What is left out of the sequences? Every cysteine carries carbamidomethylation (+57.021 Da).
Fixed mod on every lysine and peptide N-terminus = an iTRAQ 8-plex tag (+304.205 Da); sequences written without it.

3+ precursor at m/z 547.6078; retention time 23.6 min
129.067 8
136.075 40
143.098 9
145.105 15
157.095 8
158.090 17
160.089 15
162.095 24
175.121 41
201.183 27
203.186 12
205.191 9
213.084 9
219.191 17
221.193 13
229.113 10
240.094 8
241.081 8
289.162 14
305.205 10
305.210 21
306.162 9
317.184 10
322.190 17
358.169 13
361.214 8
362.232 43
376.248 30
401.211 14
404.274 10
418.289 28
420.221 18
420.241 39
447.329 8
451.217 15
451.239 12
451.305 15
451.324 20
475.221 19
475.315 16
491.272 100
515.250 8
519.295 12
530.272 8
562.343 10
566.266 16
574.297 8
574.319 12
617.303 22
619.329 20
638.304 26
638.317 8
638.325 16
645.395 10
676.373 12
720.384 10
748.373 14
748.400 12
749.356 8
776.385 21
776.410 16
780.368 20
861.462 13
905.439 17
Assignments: y1+ at 175.121 | y2+ at 289.162 | y4+ at 475.221 | y6+ at 617.303 | y7+ at 780.368 | b1+ at 420.241 | b2+ at 491.272 | b3+ at 619.329 | b4+ at 748.373 | b5+ at 861.462 | y1-NH3+ at 158.090 | y4-H2O++ at 229.113 | a4+ at 720.384 | immonium Y at 136.075 | intact tag at 305.210
Putative IDs: {"DAQELYAAGENR": "high"}
Formula: C62[13C]7H109N20[15N]O25; Error: -5.7 ppm; Matched intensity: 36%; Cleavages seen: 9 of 11; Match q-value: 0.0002; Organism: Felis catus; Neutral mass: 1639.802 Da; Order taken from the database: G9-E10

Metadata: Sample species: Felis catus. Sample details: time: 7 days post-infection. Digestion was done with trypsin. Source instrument: TripleTOF 5600.